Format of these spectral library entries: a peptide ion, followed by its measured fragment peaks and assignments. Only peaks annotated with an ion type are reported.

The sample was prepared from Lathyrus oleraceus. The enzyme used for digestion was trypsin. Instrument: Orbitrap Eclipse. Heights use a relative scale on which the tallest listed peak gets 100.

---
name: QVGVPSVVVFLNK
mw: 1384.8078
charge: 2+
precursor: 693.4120
mz_values: [1158.69,1002.60,905.54,847.50,818.52,748.43,719.45,629.37,620.38,521.31,501.80,482.30,384.23,383.23,374.24,366.21,356.23,285.16,284.16,267.15,266.15,261.16,244.13,228.13,211.11,210.12,200.14,185.09,147.11,129.10,120.08]
intensity_values: [13,100,9,8,7,8,13,23,26,49,14,25,34,29,17,53,26,67,16,38,13,29,6,56,22,18,80,10,7,47,8]
label: ["y11","y9","y8","b9-18","y7","b8-18","y6","PSVVVF internal","y5","y4","y9(2+)","PSVVV internal","b4","VPSV internal","y3","b4-18","y3-18","b3","VPS internal","b3-18","VPS-18 internal","y2","y2-17","b2","b2-17","b2-18","a2","PS internal","y1","y1-18","immonium F"]
Match probability: 0.99

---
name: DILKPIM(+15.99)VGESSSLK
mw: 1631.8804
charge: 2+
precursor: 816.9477
mz_values: [1291.68,1163.60,1145.59,1099.60,1066.55,953.46,806.43,784.94,759.43,707.36,702.89,646.35,582.30,521.29,434.26,342.20,242.18,229.12,201.12,147.11,130.09,129.10]
intensity_values: [7,100,6,71,4,11,8,23,3,7,5,21,11,4,3,10,27,21,27,5,4,55]
label: ["y12","y11","y11-18","y11-64","y10","y9","y8","parent-64(2+)","y14(2+)","y7","y13(2+)","y12(2+)","y11(2+)","y5","y4","b3","y2-18","b2","a2","y1","y1-17","y1-18"]
Match probability: 0.99

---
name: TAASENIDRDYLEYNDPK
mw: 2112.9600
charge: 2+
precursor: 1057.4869
mz_values: [1870.81,1853.80,1852.84,1755.78,1641.73,1613.74,1478.68,1450.68,1427.65,1349.63,1321.64,1312.62,1236.55,1208.56,1156.53,1073.49,1048.97,1048.48,1041.49,971.45,958.46,935.92,878.43,827.89,765.34,656.81,636.30,522.19,473.24,456.21,442.19,393.14,359.19,341.18,244.17,227.14,226.16,173.09,147.11,145.10,136.08,130.09,129.10]
intensity_values: [40,2,1,3,4,2,17,4,1,8,4,3,4,1,1,9,8,3,3,2,2,2,1,2,4,2,6,2,5,2,1,2,3,1,100,2,15,2,8,3,3,2,9]
label: ["b16","b16-17","y15-18","b15","b14","a14","b13","a13","y11","b12","a12","y10","b11","a11","y9","b10","parent-17(2+)","parent-18(2+)","y8","y16(2+)","b9","b16(2+)","y7","y13(2+)","y6","y10(2+)","y5","EYND internal","y4","y4-17","b5-18","YND internal","y3","y3-18","y2","y2-17","y2-18","b2","y1","a2","immonium Y","y1-17","y1-18"]
Match probability: 0.99

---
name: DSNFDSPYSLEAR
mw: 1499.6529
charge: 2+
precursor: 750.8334
mz_values: [1184.57,1037.49,922.47,835.43,738.37,575.32,488.28,464.18,375.20,317.11,299.10,246.16,203.07,185.06,175.12,175.07,136.08,120.08]
intensity_values: [13,58,66,100,13,21,13,14,20,18,12,30,15,10,24,17,15,28]
label: ["y10","y9","y8","y7","y6","y5","y4","b4","y3","b3","b3-18","y2","b2","b2-18","y1","a2","immonium Y","immonium F"]
Match probability: 0.99